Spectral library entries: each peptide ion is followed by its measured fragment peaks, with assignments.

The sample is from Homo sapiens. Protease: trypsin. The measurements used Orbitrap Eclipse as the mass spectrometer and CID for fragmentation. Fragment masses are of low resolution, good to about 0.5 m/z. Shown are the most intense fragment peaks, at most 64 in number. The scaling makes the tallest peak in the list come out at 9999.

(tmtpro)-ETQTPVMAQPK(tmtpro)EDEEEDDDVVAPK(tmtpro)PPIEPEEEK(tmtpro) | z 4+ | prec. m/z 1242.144
461.32=759;
530.44=1155;
601.44=777;
663.39=917 [b3];
686.63=1902 [y9^2];
709.47=652 [y3];
764.49=2127 [b4];
935.53=4470 [y5];
936.57=1125 [y5+i];
951.10=4353 [y11^2];
951.72=4458;
960.56=1313 [b6];
986.53=2394 [y12^2];
987.21=2641;
1032.74=1988 [b13^2];
1036.44=799 [y13^2];
1064.59=1288 [y6];
1085.90=1373 [y14^2];
1091.66=740 [b7];
1143.83=845;
1153.40=915;
1161.71=1036 [b15^2];
1162.55=1450 [b8];
1163.69=850 [b8+i];
1190.03=773;
1193.54=735;
1199.37=9189 [b24^3];
1200.60=850;
1201.25=733;
1226.16=742;
1274.71=795 [y8];
1283.93=1138 [b17^2];
1290.72=2097 [b9];
1291.72=1348 [b9+i];
1292.72=781;
1301.80=773;
1341.50=2132 [b18^2];
1344.79=2436 [b28^3];
1371.79=9999 [y9];
1372.79=6298 [y9+i];
1373.69=1507;
1398.95=3645 [b19^2];
1399.73=1079;
1401.77=954 [y29^3];
1448.46=2361 [b20^2];
1449.33=892;
1452.06=776 [y20^2];
1497.63=2170 [b21^2];
1498.41=3867;
1506.59=785;
1524.94=781;
1533.57=6489 [b22^2];
1534.32=2763;
1579.90=693;
1597.40=721;
1603.60=3491;
1604.79=3808;
1721.15=735;
1775.86=685;
1798.24=1841 [b24^2];
1798.94=878;
1839.10=1130;
1901.13=1470 [y11];
1902.12=1431 [y11+i]
Estimated confidence: secure

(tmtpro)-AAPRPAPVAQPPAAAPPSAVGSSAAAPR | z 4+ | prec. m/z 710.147
266.17=201;
272.22=327 [y2];
335.21=521;
337.16=227;
343.26=576 [y3];
344.21=181;
408.31=158;
414.25=242 [y4];
452.25=177;
454.51=258;
485.33=514 [y5];
486.27=214 [y5+i];
509.30=161;
510.59=662;
534.25=942;
558.05=1038;
566.68=195;
568.47=164;
572.30=364 [y6];
573.40=199;
575.76=801;
584.61=7289 [y13^2];
585.43=2925;
590.33=209;
620.00=402 [y14^2];
632.40=1211 [b10^2];
633.07=2844;
645.41=168;
659.31=298 [y7];
660.35=556;
665.40=158;
669.52=808;
678.82=188;
679.58=189;
680.95=332 [b11^2];
690.10=370;
692.76=431;
693.41=582;
716.35=188;
727.76=228;
756.51=414;
765.32=316;
766.24=262;
779.20=163;
779.96=190;
788.26=311;
801.10=1594;
801.98=329;
803.48=778;
809.26=184;
815.43=340 [y9];
816.39=327;
827.32=218;
833.08=1238;
836.33=9999 [b15^2];
837.08=6957;
838.27=240;
856.78=945;
1062.91=162;
1070.65=208 [y12];
1071.56=259;
1167.66=432 [y13];
1168.70=599;
1169.77=206
Estimated confidence: secure

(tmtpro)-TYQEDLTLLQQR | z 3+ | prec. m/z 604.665
303.21=1440 [y2];
349.27=356;
373.39=294;
374.24=408;
379.83=345 [y6^2];
388.47=288;
406.31=312 [b1];
413.61=637;
414.41=456;
422.89=337;
427.32=343;
431.33=4978 [y3];
436.33=346 [y7^2];
451.34=466;
471.27=2018 [b5^2];
484.91=680;
502.45=341;
505.29=309;
518.99=343;
524.18=335;
527.65=3276 [b6^2];
533.41=263;
544.37=7109 [y4];
545.35=433 [y4+i];
549.36=312;
556.19=339;
560.57=656;
564.44=413;
569.35=7328 [b2];
578.37=6371 [b7^2];
581.06=255;
584.13=936;
586.86=616;
589.95=958;
592.90=2364;
595.87=290;
611.93=331;
625.89=9999 [b8-H2O^2];
634.78=2418 [b8^2];
635.54=250;
640.43=307 [y5-NH3];
654.51=436;
655.59=319;
657.43=2868 [y5];
658.34=426 [y5+i];
673.27=268;
682.50=488;
690.81=753;
691.49=5717 [b9^2];
697.42=1164 [b3];
706.72=431;
741.55=407;
747.37=267;
758.50=3213 [y6];
759.46=311 [y6+i];
810.60=272;
819.52=564 [b11^2];
826.48=1114 [b4];
871.58=411 [y7];
941.47=2333 [b5];
968.57=244 [y8-H2O];
1054.60=416 [b6];
1137.64=1094 [b7-H2O];
1155.65=405 [b7]
Estimated confidence: secure

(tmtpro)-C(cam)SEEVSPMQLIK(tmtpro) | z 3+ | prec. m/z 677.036
357.23=879;
394.48=181;
444.26=378;
450.44=352;
451.39=5644 [y1];
452.43=420 [y1+i];
470.30=327;
489.66=296;
498.76=350 [b6^2];
508.63=493;
517.41=2661 [y6^2];
518.04=458;
522.36=162;
538.33=437 [b7-H2O^2];
547.49=215;
554.80=173;
557.29=646;
560.93=1050 [y7^2];
563.51=259;
564.49=5746 [y2];
565.45=582 [y2+i];
583.37=242;
612.94=289 [b8^2];
621.39=242;
627.39=233;
628.69=319;
634.98=161;
643.52=325;
649.41=153;
652.41=306;
653.38=231;
655.61=350;
659.28=370;
660.31=292;
661.28=221;
662.13=543;
664.61=209;
665.47=393;
667.99=173;
701.46=192;
724.56=486;
725.46=167;
733.47=9999 [b10^2];
744.44=238;
781.06=349;
789.89=3879 [b11^2];
790.50=638;
805.62=384 [y4];
806.55=174 [y4+i];
810.40=399 [b4];
831.44=264;
832.47=196;
909.43=2160 [b5];
910.45=333 [b5+i];
917.06=185;
934.87=434;
936.84=402;
937.88=444;
978.54=393 [b6-H2O];
995.44=202;
996.50=3542 [b6];
997.46=538 [b6+i];
1033.69=188 [y6];
1224.56=326 [b8]
Estimated confidence: secure

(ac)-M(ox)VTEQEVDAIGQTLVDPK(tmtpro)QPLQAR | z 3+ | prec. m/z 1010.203
475.10=1080;
537.73=973;
538.60=1406;
543.05=1177;
552.31=773;
562.57=1016;
594.70=1025;
621.71=4880 [y8^2];
650.90=1011;
662.25=879;
679.21=9272 [y9^2];
679.83=884;
708.61=1243;
728.85=2193;
777.15=855;
829.66=1654;
835.35=2085;
836.49=1881;
845.81=989;
859.56=782;
863.54=1523;
875.28=869 [b7];
899.84=827 [y13^2];
901.38=850;
907.67=1099;
928.21=9999 [y14^2];
929.01=4526;
931.14=1395;
934.53=1401;
937.77=1732;
945.58=923;
964.15=1113;
977.24=1631;
985.13=2903;
986.47=1203;
988.12=1269;
991.00=1699;
992.55=3025;
1061.48=3584 [b9];
1062.60=1158 [b9+i];
1071.60=1141;
1077.53=1501 [y17^2];
1078.15=1695;
1118.62=1427;
1126.54=1329;
1174.42=2729 [b10];
1175.64=2551;
1184.62=846;
1191.86=1048 [y19^2];
1256.12=1449 [y20^2];
1320.82=2019;
1328.25=875 [b21^2];
1371.20=1533 [y22^2];
1399.49=776;
1416.04=1332;
1420.85=887;
1441.94=1059;
1442.92=1544;
1450.90=1484;
1461.83=914;
1475.05=931;
1483.32=805;
1672.83=1523 [b15];
1674.03=1023 [b15+i]
Estimated confidence: secure